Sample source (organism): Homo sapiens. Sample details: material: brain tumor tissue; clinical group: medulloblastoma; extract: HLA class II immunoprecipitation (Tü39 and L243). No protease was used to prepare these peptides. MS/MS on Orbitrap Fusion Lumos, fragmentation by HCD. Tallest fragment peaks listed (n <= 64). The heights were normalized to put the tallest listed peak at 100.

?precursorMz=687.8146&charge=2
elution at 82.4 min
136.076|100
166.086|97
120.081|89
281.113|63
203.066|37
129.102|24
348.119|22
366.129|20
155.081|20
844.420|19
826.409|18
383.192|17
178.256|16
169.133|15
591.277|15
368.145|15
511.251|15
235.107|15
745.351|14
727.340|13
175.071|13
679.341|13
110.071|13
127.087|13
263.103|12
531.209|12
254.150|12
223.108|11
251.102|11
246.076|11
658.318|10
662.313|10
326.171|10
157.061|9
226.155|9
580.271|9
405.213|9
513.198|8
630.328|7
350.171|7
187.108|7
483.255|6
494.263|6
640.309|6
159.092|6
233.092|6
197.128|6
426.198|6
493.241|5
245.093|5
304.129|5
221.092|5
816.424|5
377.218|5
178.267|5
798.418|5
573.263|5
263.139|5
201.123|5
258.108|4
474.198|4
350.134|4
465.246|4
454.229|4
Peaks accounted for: 166.086 y1 +F; 281.113 y2 +D; 368.145 y3 +S; 531.209 y4 +Y; 155.081 b2 +GP; 254.150 b3 +V; 383.192 b4 +E; 511.251 b6 +GA; 658.318 b7 +F; 745.351 b8 +S; 844.420 b9 +V; 263.103 y2-H2O; 350.134 y3-H2O; 513.198 y4-H2O; 493.241 b6-H2O; 640.309 b7-H2O; 727.340 b8-H2O; 826.409 b9-H2O; 127.087 a2; 226.155 a3; 483.255 a6; 630.328 a7; 816.424 a9; 169.133 internal PV-CO; 175.071 internal SD-CO; 187.108 internal SV; 197.128 internal PV; 203.066 internal SD; 223.108 internal YS-CO; 233.092 internal YS-H2O; 235.107 internal FS; 251.102 internal YS; 258.108 internal EGA; 263.139 internal VY; 326.171 internal PVE; 348.119 internal YSD-H2O; 350.171 internal SVY; 366.129 internal YSD; 405.213 internal AFSV; 454.229 internal PVEGA; 120.081 immonium F; 136.076 immonium Y
Best candidate: GPVEGAFSVYSDF
Reliability: 99%
Formula: C64H87N13O21; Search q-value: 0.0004; Protein match: Cathepsin B (CTSB, P07858); Residues: 247-259; Neutral mass: 1373.615 Da; Order taken from the database: G1-P2, G5-A6